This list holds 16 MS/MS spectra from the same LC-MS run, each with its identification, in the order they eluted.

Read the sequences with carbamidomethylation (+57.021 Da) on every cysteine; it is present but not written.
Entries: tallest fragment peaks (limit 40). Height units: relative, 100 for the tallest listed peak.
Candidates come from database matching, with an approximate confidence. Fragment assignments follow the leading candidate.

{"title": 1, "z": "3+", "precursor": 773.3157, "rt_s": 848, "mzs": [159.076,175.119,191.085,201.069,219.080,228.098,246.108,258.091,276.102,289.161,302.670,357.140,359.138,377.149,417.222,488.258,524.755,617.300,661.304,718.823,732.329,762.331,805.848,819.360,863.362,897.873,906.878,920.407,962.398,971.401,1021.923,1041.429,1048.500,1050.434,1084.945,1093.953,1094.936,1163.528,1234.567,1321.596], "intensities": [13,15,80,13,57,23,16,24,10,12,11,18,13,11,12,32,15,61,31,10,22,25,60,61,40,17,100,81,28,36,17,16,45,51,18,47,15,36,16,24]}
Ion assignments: 175.119 y1 +R; 289.161 y2 +N; 417.222 y3 +Q; 488.258 y4 +A; 617.300 y5 +E; 732.329 y6 +D; 819.360 y7 +S; 920.407 y8 +T; 1048.500 y9 +K; 524.755 y9++; 1163.528 y10 +D; 1234.567 y11 +A; 1321.596 y12 +S; 661.304 y12++; 718.823 y13++ +D; 762.331 y14++ +S; 805.848 y15++ +S; 863.362 y16++ +D; 906.878 y17++ +S; 971.401 y18++ +E; 1021.923 y19++ +T; 1050.434 y20++ +G; 1093.953 y21++ +S; 219.080 b2 +MS; 276.102 b3 +G; 377.149 b4 +T; 897.873 y17-H2O++; 962.398 y18-H2O++; 1041.429 y20-H2O++; 1084.945 y21-H2O++; 201.069 b2-H2O; 258.091 b3-H2O; 359.138 b4-H2O; 191.085 a2; 159.076 int(GT); 228.098 int(SGT-H2O); 246.108 int(SGT)
Plausible peptides:
1) MSGTESDSSDSADKTSDEAQNR	99%
Stretches of unproven order: none

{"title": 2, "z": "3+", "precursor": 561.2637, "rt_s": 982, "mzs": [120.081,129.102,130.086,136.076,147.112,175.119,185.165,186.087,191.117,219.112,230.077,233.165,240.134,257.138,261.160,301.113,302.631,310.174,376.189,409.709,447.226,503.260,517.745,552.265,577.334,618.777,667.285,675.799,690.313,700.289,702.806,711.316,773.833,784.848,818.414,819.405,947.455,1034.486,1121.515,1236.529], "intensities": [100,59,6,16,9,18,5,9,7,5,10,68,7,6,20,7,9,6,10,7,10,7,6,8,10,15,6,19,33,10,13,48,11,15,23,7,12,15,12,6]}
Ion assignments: 175.119 y1 +R; 376.189 y3 +SN; 447.226 y4 +A; 690.313 y6 +EN; 818.414 y7 +K; 409.709 y7++; 947.455 y8 +E; 1034.486 y9 +S; 517.745 y9++; 1236.529 y11 +DS; 618.777 y11++; 675.799 y12++ +N; 711.316 y13++ +A; 784.848 y14++ +F; 261.160 b2 +LF; 1121.515 b10; 552.265 y10-H2O++; 667.285 y12-NH3++; 702.806 y13-NH3++; 233.165 a2; 186.087 int(AN); 191.117 int(FA-CO); 219.112 int(FA); 230.077 int(ND); 301.113 int(AND); 120.081 imm(F)
Plausible peptides:
1) LFANDSSEKENASNR	99%
Stretches of unproven order: D5-S6, S13-N14

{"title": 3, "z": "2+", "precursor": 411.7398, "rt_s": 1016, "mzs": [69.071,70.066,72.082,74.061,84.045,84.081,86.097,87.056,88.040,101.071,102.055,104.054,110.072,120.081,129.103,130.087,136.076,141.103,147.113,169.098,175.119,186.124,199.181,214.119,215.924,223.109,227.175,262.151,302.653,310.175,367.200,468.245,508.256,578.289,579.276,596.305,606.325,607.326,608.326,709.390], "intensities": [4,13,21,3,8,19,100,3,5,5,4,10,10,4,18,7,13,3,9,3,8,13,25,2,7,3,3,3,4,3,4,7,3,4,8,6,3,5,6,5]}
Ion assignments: 147.113 y1 +K; 310.175 y2 +Y; 367.200 y3 +G; 468.245 y4 +T; 596.305 y5 +Q; 709.390 y6 +I; 227.175 b2 +II; 129.103 y1-H2O; 130.087 y1-NH3; 578.289 y5-H2O; 579.276 y5-NH3; 199.181 a2; 74.061 imm(T); 84.045 imm(Q-NH3); 84.081 imm(K-NH3); 86.097 imm(L/I); 101.071 imm(Q); 136.076 imm(Y)
Plausible peptides:
1) IIQTGYK	99%
Stretches of unproven order: none

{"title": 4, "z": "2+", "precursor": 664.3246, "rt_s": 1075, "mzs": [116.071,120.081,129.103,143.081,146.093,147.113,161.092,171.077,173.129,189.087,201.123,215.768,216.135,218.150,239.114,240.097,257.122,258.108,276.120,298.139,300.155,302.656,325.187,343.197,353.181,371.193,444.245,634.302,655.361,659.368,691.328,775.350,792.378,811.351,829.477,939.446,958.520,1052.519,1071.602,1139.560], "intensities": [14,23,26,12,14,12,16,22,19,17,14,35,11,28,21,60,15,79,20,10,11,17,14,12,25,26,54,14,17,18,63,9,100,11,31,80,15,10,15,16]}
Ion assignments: 147.113 y1 +K; 634.302 y5; 691.328 y6 +G; 792.378 y7 +T; 939.446 y8 +F; 1052.519 y9 +L; 1139.560 y10 +S; 189.087 b2 +ST; 276.120 b3 +S; 129.103 y1-H2O; 775.350 y7-NH3; 171.077 b2-H2O; 258.108 b3-H2O; 371.193 b4-H2O; 161.092 a2; 173.129 int(SL-CO); 201.123 int(SL); 120.081 imm(F)
Plausible peptides:
1) STSLFTGGNCRK	99%
Stretches of unproven order: S1-T2, G8-R11
Likely also present: QQLEGLSKPEAK, 2+, precursor 664.36. Ions: 218.150 y2; 257.122 b2; 444.245 y4; 659.368 y6; 829.477 y8; 958.520 y9; 1071.602 y10

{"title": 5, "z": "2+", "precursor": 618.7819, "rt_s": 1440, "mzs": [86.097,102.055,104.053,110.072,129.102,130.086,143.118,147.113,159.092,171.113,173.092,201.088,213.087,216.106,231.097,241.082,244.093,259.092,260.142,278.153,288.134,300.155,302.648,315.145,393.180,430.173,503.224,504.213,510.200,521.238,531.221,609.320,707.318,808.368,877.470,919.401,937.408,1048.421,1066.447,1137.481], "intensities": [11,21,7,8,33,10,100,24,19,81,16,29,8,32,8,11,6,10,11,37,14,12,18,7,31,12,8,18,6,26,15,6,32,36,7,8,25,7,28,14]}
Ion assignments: 147.113 y1 +K; 278.153 y2 +M; 393.180 y3 +D; 521.238 y4 +Q; 707.318 y5 +W; 808.368 y6 +T; 937.408 y7 +E; 1066.447 y8 +E; 1137.481 y9 +A; 171.113 b2 +VA; 300.155 b3 +E; 129.102 y1-H2O; 130.086 y1-NH3; 260.142 y2-H2O; 503.224 y4-H2O; 504.213 y4-NH3; 919.401 y7-H2O; 143.118 a2; 173.092 int(AE-CO); 201.088 int(AE); 213.087 int(ET-H2O); 231.097 int(ET); 241.082 int(EE-H2O); 244.093 int(QD); 259.092 int(EE); 288.134 int(TW); 315.145 int(WQ); 430.173 int(WQD); 531.221 int(TWQD); 102.055 imm(E); 104.053 imm(M); 159.092 imm(W)
Plausible peptides:
1) VAEETWQDMK	99%
Stretches of unproven order: none

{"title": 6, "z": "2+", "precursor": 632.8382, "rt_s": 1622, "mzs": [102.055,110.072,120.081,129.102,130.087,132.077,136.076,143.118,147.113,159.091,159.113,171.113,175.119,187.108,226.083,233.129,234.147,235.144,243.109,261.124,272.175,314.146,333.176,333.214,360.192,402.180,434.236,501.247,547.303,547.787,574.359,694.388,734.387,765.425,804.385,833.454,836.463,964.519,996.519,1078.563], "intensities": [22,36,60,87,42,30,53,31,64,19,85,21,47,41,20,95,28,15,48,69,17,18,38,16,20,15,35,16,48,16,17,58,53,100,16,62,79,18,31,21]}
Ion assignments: 175.119 y1 +R; 434.236 y4 +SAT; 694.388 y6 +FL; 765.425 y7 +A; 836.463 y8 +A; 964.519 y9 +Q; 1078.563 y10 +N; 187.108 b2 +SV; 159.113 a2; 314.146 int(NQA); 120.081 imm(F)
Plausible peptides:
1) SVNQAAFLSATR	99%
Stretches of unproven order: S1-V2, F7-L8, S9-T11

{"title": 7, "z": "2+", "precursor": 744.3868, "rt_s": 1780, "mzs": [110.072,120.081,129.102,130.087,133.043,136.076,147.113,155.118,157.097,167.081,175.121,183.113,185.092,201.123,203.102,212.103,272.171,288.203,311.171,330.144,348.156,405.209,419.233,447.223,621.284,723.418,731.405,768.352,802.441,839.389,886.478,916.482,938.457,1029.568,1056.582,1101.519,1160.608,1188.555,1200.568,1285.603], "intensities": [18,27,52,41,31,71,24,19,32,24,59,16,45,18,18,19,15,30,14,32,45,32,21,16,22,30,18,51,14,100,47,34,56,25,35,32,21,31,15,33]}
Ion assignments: 175.121 y1 +R; 723.418 y6; 886.478 y7 +Y; 1056.582 y9 +GL; 201.123 b2 +IS; 183.113 b2-H2O; 133.043 imm(C(cam)); 136.076 imm(Y)
Plausible peptides:
1) ISACGLYSAVYKR	90%
Stretches of unproven order: I1-S2, A3-C4, G5-L6, S8-K12

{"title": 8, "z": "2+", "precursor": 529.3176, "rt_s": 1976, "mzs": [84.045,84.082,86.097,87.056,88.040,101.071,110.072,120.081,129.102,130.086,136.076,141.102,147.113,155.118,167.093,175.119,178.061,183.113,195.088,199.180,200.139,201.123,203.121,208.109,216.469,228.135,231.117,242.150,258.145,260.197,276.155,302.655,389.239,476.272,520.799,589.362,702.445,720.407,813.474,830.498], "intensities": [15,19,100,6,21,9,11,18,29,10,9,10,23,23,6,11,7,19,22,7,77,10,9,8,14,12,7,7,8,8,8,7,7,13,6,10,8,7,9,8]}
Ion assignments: 147.113 y1 +K; 276.155 y2 +E; 389.239 y3 +L; 476.272 y4 +S; 589.362 y5 +L; 702.445 y6 +L; 830.498 y7 +Q; 228.135 b2 +NI; 129.102 y1-H2O; 130.086 y1-NH3; 258.145 y2-H2O; 813.474 y7-NH3; 87.056 a1; 200.139 a2; 520.799 prec-NH3++; 183.113 int(LS-H2O); 201.123 int(LS); 242.150 int(IQ); 84.045 imm(E-H2O); 84.082 imm(K-NH3); 86.097 imm(L/I); 101.071 imm(Q)
Plausible peptides:
1) NIQLLSLEK	99%
Stretches of unproven order: N1-I2

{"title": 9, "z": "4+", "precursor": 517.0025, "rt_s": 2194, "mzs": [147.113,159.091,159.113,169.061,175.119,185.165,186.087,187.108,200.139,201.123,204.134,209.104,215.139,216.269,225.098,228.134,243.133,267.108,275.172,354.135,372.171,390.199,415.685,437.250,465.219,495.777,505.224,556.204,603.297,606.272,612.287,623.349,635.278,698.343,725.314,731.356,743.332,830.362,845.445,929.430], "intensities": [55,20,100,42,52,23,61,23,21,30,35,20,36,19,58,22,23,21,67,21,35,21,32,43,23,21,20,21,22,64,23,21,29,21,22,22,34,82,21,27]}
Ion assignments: 147.113 y1 +K; 204.134 y2 +G; 275.172 y3 +A; 390.199 y4 +D; 505.224 y5 +D; 606.272 y6 +T; 743.332 y7 +H; 372.171 y7++; 830.362 y8 +S; 415.685 y8++; 929.430 y9 +V; 465.219 y9++; 186.087 b2 +AN; 187.108 y2-NH3; 725.314 y7-H2O; 698.343 y13-H2O++; 169.061 b2-NH3; 635.278 b6-NH3; 200.139 int(NL-CO); 201.123 int(LS); 215.139 int(EL-CO); 225.098 int(SH); 228.134 int(NL); 243.133 int(EL); 267.108 int(HE); 437.250 int(LVSH)
Plausible peptides:
1) ANLSHELEELVSHTDDAGK	99%
Stretches of unproven order: A1-N2, L3-L10

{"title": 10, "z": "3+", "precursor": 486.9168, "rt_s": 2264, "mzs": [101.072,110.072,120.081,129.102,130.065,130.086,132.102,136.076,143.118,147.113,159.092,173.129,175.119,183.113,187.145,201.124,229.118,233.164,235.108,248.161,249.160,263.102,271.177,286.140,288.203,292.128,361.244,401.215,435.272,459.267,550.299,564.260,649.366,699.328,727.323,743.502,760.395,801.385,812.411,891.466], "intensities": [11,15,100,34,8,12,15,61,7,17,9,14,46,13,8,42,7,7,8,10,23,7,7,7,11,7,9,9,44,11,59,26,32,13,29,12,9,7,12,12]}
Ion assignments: 175.119 y1 +R; 288.203 y2 +L; 435.272 y3 +F; 550.299 y4 +D; 649.366 y5 +V; 891.466 y8 +GGQ; 271.177 y2-NH3; 760.395 y6-NH3; 249.160 a2; 235.108 int(DF-CO); 263.102 int(DF); 292.128 int(SGF); 101.072 imm(Q); 120.081 imm(F); 136.076 imm(Y)
Plausible peptides:
1) IYSGFGGQVDFLR	95%
Stretches of unproven order: I1-F5, G6-Q8

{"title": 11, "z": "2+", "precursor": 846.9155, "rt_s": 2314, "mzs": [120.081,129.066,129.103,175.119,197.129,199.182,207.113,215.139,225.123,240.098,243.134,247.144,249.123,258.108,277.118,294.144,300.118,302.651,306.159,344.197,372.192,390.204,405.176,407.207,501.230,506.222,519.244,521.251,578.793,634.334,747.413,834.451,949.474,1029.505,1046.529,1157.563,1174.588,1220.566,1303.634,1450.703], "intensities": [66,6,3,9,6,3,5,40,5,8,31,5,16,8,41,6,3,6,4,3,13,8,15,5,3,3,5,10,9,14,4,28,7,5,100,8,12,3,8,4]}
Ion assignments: 175.119 y1 +R; 306.159 y2 +M; 407.207 y3 +T; 521.251 y4 +N; 634.334 y5 +L; 747.413 y6 +I; 834.451 y7 +S; 949.474 y8 +D; 1046.529 y9 +P; 1174.588 y10 +Q; 1303.634 y11 +E; 1450.703 y12 +F; 243.134 b2 +EI; 390.204 b3 +F; 519.244 b4 +E; 1029.505 y9-NH3; 1157.563 y10-NH3; 578.793 y10-H2O++; 225.123 b2-H2O; 372.192 b3-H2O; 501.230 b4-H2O; 215.139 a2; 240.098 int(EQ-H2O); 249.123 int(FE-CO); 258.108 int(EQ); 277.118 int(FE); 300.118 int(PDS); 405.176 int(FEQ); 120.081 imm(F)
Plausible peptides:
1) EIFEQPDSILNTMR	99%
Stretches of unproven order: E1-I2

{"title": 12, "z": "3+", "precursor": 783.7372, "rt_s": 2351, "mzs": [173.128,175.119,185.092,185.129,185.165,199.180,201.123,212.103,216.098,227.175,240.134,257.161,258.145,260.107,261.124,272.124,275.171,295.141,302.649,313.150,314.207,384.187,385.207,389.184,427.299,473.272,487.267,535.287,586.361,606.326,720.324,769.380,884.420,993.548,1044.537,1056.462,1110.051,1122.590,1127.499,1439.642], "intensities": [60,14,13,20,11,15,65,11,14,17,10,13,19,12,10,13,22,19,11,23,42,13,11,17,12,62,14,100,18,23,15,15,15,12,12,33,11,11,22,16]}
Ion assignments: 275.171 y2 +QK; 535.287 y4 +PY; 606.326 y5 +A; 769.380 y6 +Y; 884.420 y7 +D; 1056.462 y9 +GD; 1127.499 y10 +A; 1439.642 y13 +PSQ; 720.324 y13++; 201.123 b2 +TV; 314.207 b3 +I; 257.161 y2-H2O; 258.145 y2-NH3; 173.128 a2; 185.092 int(PS); 199.180 int(II-CO); 216.098 int(SQ); 227.175 int(II); 261.124 int(PY); 272.124 int(DVG); 295.141 int(PSQ-H2O); 313.150 int(PSQ); 384.187 int(PSQA); 385.207 int(DVGI); 389.184 int(PYQ)
Plausible peptides:
1) TVIIVDVGIPSQAGDDYAPYQK	99%
Stretches of unproven order: T1-V2, I4-I9, P10-Q12, G14-D15, P19-Y20, Q21-K22

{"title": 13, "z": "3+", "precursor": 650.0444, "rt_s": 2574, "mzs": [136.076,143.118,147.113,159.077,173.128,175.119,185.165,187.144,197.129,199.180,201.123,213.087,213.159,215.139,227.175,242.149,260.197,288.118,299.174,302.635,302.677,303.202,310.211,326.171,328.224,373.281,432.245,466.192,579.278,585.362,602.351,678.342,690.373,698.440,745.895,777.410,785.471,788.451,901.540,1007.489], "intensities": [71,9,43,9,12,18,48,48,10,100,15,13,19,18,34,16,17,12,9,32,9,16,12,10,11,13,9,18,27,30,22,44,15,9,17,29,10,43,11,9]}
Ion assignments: 147.113 y1 +K; 260.197 y2 +L; 373.281 y3 +L; 187.144 y3++; 585.362 y5 +PD; 698.440 y6 +L; 785.471 y7 +S; 690.373 y12++; 227.175 b2 +LI; 328.224 b3 +T; 745.895 y13-NH3++; 310.211 b3-H2O; 199.180 a2; 326.171 int(LPD)
Plausible peptides:
1) LITLQSLQEHSLPDLLK	99%
Stretches of unproven order: L4-Q5, S6-H10, P13-D14
Likely also present: VISAELNGNFISVAVEGVK, 3+, precursor 649.36. Ions: 213.159 b2; 303.202 y3; 432.245 y4; 602.351 y6; 788.451 y8; 901.540 y9

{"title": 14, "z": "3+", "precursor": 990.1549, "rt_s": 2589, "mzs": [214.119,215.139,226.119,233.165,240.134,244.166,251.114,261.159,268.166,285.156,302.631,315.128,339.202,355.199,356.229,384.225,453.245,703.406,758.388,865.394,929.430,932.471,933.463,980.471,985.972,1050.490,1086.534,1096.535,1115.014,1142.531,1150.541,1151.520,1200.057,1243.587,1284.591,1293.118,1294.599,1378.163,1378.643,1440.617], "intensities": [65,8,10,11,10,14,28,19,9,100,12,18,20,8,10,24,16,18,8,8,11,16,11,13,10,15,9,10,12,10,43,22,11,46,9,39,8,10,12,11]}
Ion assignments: 703.406 y5; 932.471 y7 +ND; 865.394 y13++; 929.430 y14++ +Q; 985.972 y15++ +L; 1050.490 y16++ +E; 1115.014 y17++ +E; 1150.541 y18++ +A; 1200.057 y19++ +V; 1243.587 y20++ +S; 1293.118 y21++ +V; 1378.163 y23++ +AV; 214.119 b2 +VN; 285.156 b3 +A; 384.225 b4 +V; 1284.591 y21-NH3++; 356.229 a4
Plausible peptides:
1) VNAVVSVAEELQLENYYDNDRIQMR	99%
Stretches of unproven order: V1-N2, L13-D18, N19-D20, R21-R25

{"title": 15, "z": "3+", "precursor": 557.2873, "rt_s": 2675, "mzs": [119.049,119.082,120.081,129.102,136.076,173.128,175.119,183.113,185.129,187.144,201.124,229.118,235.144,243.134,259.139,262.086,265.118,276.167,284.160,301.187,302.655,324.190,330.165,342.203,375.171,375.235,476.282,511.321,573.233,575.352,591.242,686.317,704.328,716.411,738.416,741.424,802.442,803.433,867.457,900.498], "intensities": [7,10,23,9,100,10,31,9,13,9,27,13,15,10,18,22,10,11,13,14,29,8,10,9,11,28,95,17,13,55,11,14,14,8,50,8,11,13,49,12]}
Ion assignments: 175.119 y1 +R; 276.167 y2 +T; 375.235 y3 +V; 476.282 y4 +T; 575.352 y5 +V; 738.416 y6 +Y; 867.457 y7 +E; 262.086 b2 +TC; 375.171 b3 +L; 591.242 b5 +SE; 704.328 b6 +L; 259.139 y2-NH3; 573.233 b5-H2O; 686.317 b6-H2O; 173.128 int(LS-CO); 183.113 int(LS-H2O); 201.124 int(LS); 243.134 int(EL); 330.165 int(LSE); 136.076 imm(Y)
Plausible peptides:
1) TCLSELVEYVTVTR	99%
Stretches of unproven order: T1-C2, S4-E5
Likely also present: EVLALLEPSGFPIGPK, 3+, precursor 556.32. Ions: 229.118 b2; 301.187 y3; 342.203 b3; 511.321 y5; 802.442 y8

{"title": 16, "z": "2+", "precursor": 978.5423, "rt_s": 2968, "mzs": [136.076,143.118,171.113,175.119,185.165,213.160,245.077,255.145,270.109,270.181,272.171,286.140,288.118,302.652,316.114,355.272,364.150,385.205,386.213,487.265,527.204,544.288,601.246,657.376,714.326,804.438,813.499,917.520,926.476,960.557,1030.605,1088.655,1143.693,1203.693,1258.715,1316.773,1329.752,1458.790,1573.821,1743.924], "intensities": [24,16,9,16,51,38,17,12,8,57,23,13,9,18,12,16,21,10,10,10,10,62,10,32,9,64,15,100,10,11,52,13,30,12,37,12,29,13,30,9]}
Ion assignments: 175.119 y1 +R; 272.171 y2 +P; 386.213 y3 +N; 487.265 y4 +T; 544.288 y5 +G; 804.438 y7 +FI; 917.520 y8 +L; 1030.605 y9 +I; 1143.693 y10 +L; 1258.715 y11 +D; 1329.752 y12 +A; 1458.790 y13 +E; 1573.821 y14 +D; 1743.924 y16 +GI; 213.160 b2 +IV; 270.181 b3 +G; 926.476 b9; 255.145 y2-NH3; 185.165 a2; 143.118 int(GI-CO); 171.113 int(GI); 245.077 int(DE); 286.140 int(GID); 316.114 int(DEA); 385.205 int(VGID)
Plausible peptides:
1) IVGIDEADLILFIGTNPR	99%
Stretches of unproven order: I1-V2, F12-I13

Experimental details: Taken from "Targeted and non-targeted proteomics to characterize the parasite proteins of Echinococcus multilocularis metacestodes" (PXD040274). The analysed material came from Echinococcus multilocularis. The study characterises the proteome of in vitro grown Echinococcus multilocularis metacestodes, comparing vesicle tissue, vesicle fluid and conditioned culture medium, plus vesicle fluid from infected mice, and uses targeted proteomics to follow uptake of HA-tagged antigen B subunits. Sample conditions: material: metacestode vesicle tissue; method: nanoLC C18, Q Exactive, data-dependent label-free. The enzyme used for digestion was trypsin. Fragmentation was done with HCD.